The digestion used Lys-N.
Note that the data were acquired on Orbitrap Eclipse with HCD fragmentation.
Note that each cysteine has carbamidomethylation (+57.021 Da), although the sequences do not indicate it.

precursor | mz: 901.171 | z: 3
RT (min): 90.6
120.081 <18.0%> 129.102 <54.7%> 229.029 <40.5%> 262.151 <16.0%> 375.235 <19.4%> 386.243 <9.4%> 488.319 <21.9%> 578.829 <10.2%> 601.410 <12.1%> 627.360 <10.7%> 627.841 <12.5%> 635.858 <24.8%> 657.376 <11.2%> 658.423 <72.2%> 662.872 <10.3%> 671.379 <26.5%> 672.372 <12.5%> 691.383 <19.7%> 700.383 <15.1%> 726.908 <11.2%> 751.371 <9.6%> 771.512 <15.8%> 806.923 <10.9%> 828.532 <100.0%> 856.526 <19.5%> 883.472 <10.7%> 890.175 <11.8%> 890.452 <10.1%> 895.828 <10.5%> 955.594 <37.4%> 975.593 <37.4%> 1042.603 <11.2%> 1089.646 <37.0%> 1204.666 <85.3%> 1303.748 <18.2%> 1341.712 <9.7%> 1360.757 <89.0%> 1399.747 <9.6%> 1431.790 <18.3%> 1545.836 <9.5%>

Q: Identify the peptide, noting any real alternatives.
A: KTGVKGLTAVSNNAGVDNFGLGLLLRS
Confidence: near certain, 99%

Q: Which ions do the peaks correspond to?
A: 262.151 y2+, 375.235 y3+, 488.319 y4+, 601.410 y5+, 658.423 y6+, 771.512 y7+, 828.532 y8+, 975.593 y9+, 1089.646 y10+, 1204.666 y11+, 1303.748 y12+, 1360.757 y13+, 1431.790 y14+, 1545.836 y15+, 386.243 b4+, 856.526 b9+, 955.594 b10+, 578.829 b12++, 635.858 b13++, 671.379 b14++, 806.923 b17++, 672.372 y13-NH3++, 662.872 b14-NH3++, 691.383 b15-NH3++, 120.081 immonium F

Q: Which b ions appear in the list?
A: b4, b9, b10, b12, b13, b14 and b17.

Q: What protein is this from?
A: Succinyl-CoA:3-ketoacid coenzyme A transferase 1, mitochondrial (OXCT1, P55809), residues 79 to 105.

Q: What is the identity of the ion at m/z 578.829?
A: The m/z 578.829 peak is b12++, meaning the first 12 residues (KTGVKGLTAVSN), charge 2+.

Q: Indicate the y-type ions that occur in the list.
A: y2, y3, y4, y5, y6, y7, y8, y9, y10, y11, y12, y13, y14 and y15.